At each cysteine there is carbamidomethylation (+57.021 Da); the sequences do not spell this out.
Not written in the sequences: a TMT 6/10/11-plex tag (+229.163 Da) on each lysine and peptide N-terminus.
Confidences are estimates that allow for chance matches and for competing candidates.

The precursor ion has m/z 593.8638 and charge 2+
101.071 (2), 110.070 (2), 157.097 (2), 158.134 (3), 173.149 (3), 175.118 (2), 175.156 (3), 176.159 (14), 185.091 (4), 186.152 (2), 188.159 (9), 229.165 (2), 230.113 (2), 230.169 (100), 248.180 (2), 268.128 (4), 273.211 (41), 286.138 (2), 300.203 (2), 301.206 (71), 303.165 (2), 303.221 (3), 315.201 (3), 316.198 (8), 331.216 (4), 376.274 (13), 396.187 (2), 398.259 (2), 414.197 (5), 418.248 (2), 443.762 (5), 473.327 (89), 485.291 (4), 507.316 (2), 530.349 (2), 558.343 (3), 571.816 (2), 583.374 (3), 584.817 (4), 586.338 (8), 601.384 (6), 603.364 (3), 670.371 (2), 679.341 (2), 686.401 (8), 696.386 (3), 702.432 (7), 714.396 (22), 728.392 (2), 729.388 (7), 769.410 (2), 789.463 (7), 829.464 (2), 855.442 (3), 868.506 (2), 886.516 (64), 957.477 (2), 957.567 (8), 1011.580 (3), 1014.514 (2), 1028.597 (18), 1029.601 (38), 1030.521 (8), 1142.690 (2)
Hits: {"APSTQPK": "99%"}
Modified residues: only the fixed ones | Error: +0.6 ppm | Share of listed intensity explained: 72% | Bonds covered: 6 of 6 | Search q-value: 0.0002 | Source protein: HEAT repeat-containing protein 1 (NEMVEDRAFT_v1g151016, A7T979) | Location: 115-121 | Protein's organism: Nematostella vectensis | Measured neutral mass: 1185.713 Da
Explained peaks:
  101.071 immonium Q
  157.097 internal-PS-CO
  185.091 internal-PS
  230.113 internal-TQ
  230.169 tag ion
  268.128 internal-PST-H2O
  273.211 a1
  286.138 internal-PST
  301.206 b1
  376.274 y1
  398.259 b2
  414.197 internal-PSTQ
  443.762 y6(2+)
  473.327 y2
  485.291 b3
  558.343 a4
  583.374 y3-H2O
  586.338 b4
  601.384 y3
  686.401 a5
  696.386 b5-H2O
  702.432 y4
  714.396 b5
  789.463 y5
  868.506 y6-H2O
  886.516 y6

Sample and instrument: The sample derives from Nematostella vectensis. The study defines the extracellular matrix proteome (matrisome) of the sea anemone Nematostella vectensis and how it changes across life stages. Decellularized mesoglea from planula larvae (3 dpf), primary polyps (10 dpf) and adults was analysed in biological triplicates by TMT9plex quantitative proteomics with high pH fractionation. Conditions of this sample: material: decellularized mesoglea (extracellular matrix). Proteolysis was carried out with trypsin. Mass spectrometer used: Q Exactive.